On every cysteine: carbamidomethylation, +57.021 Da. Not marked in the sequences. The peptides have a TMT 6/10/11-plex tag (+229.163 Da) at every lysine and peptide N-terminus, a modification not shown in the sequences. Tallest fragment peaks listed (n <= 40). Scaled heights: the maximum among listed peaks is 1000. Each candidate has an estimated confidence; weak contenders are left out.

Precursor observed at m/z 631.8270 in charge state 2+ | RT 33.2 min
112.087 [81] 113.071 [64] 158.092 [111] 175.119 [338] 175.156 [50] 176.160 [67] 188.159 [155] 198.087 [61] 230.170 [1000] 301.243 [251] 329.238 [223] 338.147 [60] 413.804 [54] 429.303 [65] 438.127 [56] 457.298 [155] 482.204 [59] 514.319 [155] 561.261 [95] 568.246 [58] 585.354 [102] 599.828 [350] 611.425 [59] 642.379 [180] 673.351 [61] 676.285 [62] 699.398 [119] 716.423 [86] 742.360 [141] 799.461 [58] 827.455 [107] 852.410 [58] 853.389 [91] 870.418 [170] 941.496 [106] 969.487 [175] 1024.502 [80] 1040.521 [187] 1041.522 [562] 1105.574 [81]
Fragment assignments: 175.119 is y1+, 329.238 is b1+, 457.298 is b2+, 514.319 is b3+, 585.354 is b4+, 642.379 is b5+, 699.398 is b6+, 827.455 is b7+, 941.496 is b8+, 158.092 is y1-NH3+, 742.360 is y8-CH4SO+, 870.418 is y9-CH4SO+, 301.243 is a1+, 429.303 is a2+, 799.461 is a7+, 599.828 is precursor-CH4SO++, 112.087 is immonium R-NH3, 230.170 is cleaved tag
Sequence: VQGAGGQNM(ox)R - very strong
Modified residues: oxidation on M9 | Elemental formula: C47[13C]4H88N17[15N]O17S | Precursor error: -0.4 ppm | Intensity explained: 62% | Cleavages seen: 9 of 9 | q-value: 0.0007 | Protein: Nucleolar GTP-binding protein 2 (GNL2, Q13823) | Position in protein: 24-33 | Organism: Homo sapiens | Observed mass: 1261.639 Da

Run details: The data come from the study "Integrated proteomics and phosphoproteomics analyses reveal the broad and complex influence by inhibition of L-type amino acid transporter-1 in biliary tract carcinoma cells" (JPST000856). The sample was prepared from Homo sapiens. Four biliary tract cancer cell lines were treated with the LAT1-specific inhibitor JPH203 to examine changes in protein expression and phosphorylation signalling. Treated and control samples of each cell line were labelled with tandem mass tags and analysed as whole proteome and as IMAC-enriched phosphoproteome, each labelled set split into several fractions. Experimental condition: strain: KKU-213; material: biliary tract cancer cells; extract: whole proteome. The digest was prepared with trypsin. The instrument used was Q Exactive.